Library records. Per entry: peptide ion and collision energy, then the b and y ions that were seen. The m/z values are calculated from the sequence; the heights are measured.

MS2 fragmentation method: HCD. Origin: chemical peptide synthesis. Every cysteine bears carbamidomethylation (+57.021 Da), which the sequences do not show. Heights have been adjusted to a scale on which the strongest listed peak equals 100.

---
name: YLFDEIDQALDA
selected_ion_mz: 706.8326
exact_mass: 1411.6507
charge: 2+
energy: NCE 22
x: [205.082,1095.499,1024.462,781.377,1208.583,632.289,318.166,668.293]
RelativeIntensity: [100,96,50,37,36,25,20,20]
assignment: ["y2","b9","b8","b6","b10","y6","y3","b5"]

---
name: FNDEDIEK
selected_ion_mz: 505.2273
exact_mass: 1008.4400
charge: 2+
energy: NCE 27
x: [748.336,862.379,262.119,504.266,276.155,633.309,147.113,389.239,377.146,621.215,431.693,506.188,734.299]
RelativeIntensity: [100,74,37,25,24,22,19,15,8,4,3,1,1]
assignment: ["y6","y7","b2","y4","y2","y5","y1","y3","b3","b5","y7++","b4","b6"]

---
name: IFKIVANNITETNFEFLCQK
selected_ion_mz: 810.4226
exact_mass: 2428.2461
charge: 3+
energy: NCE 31
x: [435.202,695.354,971.466,548.286,824.397,900.530,1085.508,1416.646,1186.556,502.339,601.407,147.113,261.160,275.171,450.769,389.255,672.444,786.487,1315.599,557.835]
RelativeIntensity: [100,80,77,70,68,62,45,40,38,33,32,30,30,23,23,12,12,10,10,8]
assignment: ["y3","y5","y7","y4","y6","b8","y8","y11","y9","b4","b5","y1","b2","y2","b8++","b3","b6","b7","y10","b10++"]

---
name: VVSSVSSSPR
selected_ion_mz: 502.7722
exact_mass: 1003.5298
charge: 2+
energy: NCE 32
x: [806.400,533.268,199.144,719.368,632.336,446.236,905.469,286.176,272.172,359.204,373.208]
RelativeIntensity: [100,32,27,14,11,6,5,4,2,2,2]
assignment: ["y8","y5","b2","y7","y6","y4","y9","b3","y2","y3","b4"]

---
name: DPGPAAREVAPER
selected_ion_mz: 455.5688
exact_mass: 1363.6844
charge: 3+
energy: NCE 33
x: [576.810,548.299,499.773,175.119,213.087,401.214,464.254,270.108,472.251,625.336,571.320,700.362,201.111,428.735]
RelativeIntensity: [100,58,18,14,12,7,7,5,5,5,3,3,1,1]
assignment: ["y11++","y10++","y9++","y1","b2","y3","y8++","b3","y4","y12++","y5","y6","y3++","y7++"]

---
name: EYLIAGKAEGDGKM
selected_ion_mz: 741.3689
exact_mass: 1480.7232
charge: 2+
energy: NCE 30
x: [293.113,963.456,406.197,892.419,1076.541,595.316,335.175,1189.625,707.303,278.153,519.281,538.774,636.266,482.232,835.398,1147.563,676.848,590.318,150.058,666.843,846.472,975.515,450.202,647.340]
RelativeIntensity: [100,93,80,61,41,26,22,18,16,10,10,10,10,9,9,9,7,6,5,4,4,4,3,3]
assignment: ["b2","y10","b3","y9","y11","y12++","y3","y12","y7","y2","b4","y11++","y6","y10++","y8","b11","y13++","b5","y1","b13++","b8","b9","y4","b6"]

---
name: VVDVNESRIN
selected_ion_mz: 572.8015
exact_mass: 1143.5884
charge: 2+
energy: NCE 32
x: [946.459,732.363,314.171,831.432,199.144,489.278,618.321,1045.527,133.061,899.458,402.246,413.239,246.145,366.685]
RelativeIntensity: [100,51,36,26,24,19,14,10,4,4,2,2,1,1]
assignment: ["y8","y6","b3","y7","b2","y4","y5","y9","y1","b8","y3","b4","y2","y6++"]